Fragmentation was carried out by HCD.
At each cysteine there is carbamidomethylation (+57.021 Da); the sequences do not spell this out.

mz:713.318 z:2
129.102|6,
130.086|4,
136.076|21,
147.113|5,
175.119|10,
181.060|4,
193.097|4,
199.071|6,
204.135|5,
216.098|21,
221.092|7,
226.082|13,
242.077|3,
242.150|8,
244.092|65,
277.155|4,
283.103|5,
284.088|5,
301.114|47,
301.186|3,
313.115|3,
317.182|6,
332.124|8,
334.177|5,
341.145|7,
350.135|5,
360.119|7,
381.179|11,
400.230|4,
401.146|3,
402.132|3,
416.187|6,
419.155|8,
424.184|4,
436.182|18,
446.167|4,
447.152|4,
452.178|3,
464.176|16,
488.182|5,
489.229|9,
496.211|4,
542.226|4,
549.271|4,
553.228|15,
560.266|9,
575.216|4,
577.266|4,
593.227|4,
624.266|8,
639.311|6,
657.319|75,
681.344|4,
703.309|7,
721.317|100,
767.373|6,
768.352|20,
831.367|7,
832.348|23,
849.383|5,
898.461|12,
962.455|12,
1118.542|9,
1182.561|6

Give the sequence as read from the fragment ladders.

A neutral mass of 1424.621 Da follows from the precursor at m/z 713.318 with charge 2+.

From the C-terminus, the y series, with water plus one proton (19.018) as its origin:
y1 147.113: +128.095 = K
y3 381.179: +234.066 = a gap (could be M(+15.99) + S, in either order)
y4 496.211: +115.032 = D
y5 553.228: +57.017 = G
y6 624.266: +71.038 = A
y7 721.317: +97.051 = P
y8 849.383: +128.066 = Q
y9 962.455: +113.072 = L/I
From the last y ion up to MH+: 463.17 = a stretch of undetermined residues

The b ions, taken from the N-terminus, build up from a proton (1.007):
b2 244.092: +243.085 = a gap (could be D + Q, or E + N, or G + W, in either order)
b3 301.114: +57.022 = G
b4 464.176: +163.062 = Y
b5 577.266: +113.090 = L/I

The steps fix [gap 243.085]GYLQPAGD[gap 234.066]K, where a mass stands for residues that they leave open. Each L may be isoleucine.

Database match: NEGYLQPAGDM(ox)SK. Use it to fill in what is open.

243.085 = NE (calculated 243.086)
234.066 = M(ox)S (calculated 234.067)
Its calculated mass is 1424.624 Da, and the precursor gives 1424.621.

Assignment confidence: firm, 99%
Matched peaks:
129.102 y1-H2O
130.086 y1-NH3
136.076 imm Y
147.113 y1
193.097 int. GY-CO
216.098 a2
221.092 int. GY
226.082 b2-H2O
242.150 int. LQ
244.092 b2
277.155 int. YL
283.103 b3-H2O
284.088 b3-NH3
301.114 b3
317.182 y3-CH4SO
332.124 int. EGY-H2O
334.177 int. GYL
341.145 int. PAGD
350.135 int. EGY
381.179 y3
416.187 y8-H2O^2+
436.182 a4
446.167 b4-H2O
447.152 b4-NH3
464.176 b4
488.182 int. PAGDM(ox)
489.229 y5-CH4SO
496.211 y4
553.228 y5
560.266 y6-CH4SO
575.216 int. PAGDM(ox)S
577.266 b5
624.266 y6
657.319 y7-CH4SO
703.309 y7-H2O
721.317 y7
831.367 y8-H2O
832.348 y8-NH3
849.383 y8
898.461 y9-CH4SO
962.455 y9
1118.542 y11-CH4SO